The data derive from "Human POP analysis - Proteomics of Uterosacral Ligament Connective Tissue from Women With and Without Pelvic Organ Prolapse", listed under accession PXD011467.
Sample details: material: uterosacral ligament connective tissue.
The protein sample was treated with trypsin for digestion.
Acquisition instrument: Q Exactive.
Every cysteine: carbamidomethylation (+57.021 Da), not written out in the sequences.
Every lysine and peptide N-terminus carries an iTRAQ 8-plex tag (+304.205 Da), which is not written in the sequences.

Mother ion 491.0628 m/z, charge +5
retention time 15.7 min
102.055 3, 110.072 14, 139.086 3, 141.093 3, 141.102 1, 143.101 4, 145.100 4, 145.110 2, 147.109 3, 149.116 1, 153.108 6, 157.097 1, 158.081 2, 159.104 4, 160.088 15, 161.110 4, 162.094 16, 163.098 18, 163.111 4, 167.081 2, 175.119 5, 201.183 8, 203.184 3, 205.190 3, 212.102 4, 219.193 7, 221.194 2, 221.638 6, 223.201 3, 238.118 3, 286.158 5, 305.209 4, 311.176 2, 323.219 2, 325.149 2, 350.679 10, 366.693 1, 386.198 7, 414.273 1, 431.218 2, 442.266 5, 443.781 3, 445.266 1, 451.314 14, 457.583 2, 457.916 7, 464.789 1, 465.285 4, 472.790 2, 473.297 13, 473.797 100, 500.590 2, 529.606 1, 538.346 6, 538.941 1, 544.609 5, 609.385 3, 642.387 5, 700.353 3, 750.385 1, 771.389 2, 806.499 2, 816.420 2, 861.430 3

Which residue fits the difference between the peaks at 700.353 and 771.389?
The gap comes to 71.036. The residue that fits is alanine (A), residue mass 71.037.

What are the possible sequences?
HEEAPGHRPTTNPNASK
Probability: 0.99
Alternative assignments: none

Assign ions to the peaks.
110.072 is imm. H, 451.314 is y1, 350.679 is b3²⁺, 386.198 is b4²⁺, 538.346 is y2, 221.638 is b1²⁺, 544.609 is b12³⁺, 286.158 is b2²⁺, 442.266 is b1, 305.209 is cleaved tag, 700.353 is b3, 609.385 is y3, 102.055 is imm. E, 771.389 is b4, 750.385 is b11-H2O²⁺, 414.273 is a1

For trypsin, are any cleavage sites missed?
Zero.

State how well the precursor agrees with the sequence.
We calculate m/z 491.0648, so the error is -4.1 ppm.

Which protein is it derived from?
Cysteine and glycine-rich protein 1 (CSRP1, P21291), residues 92 to 108.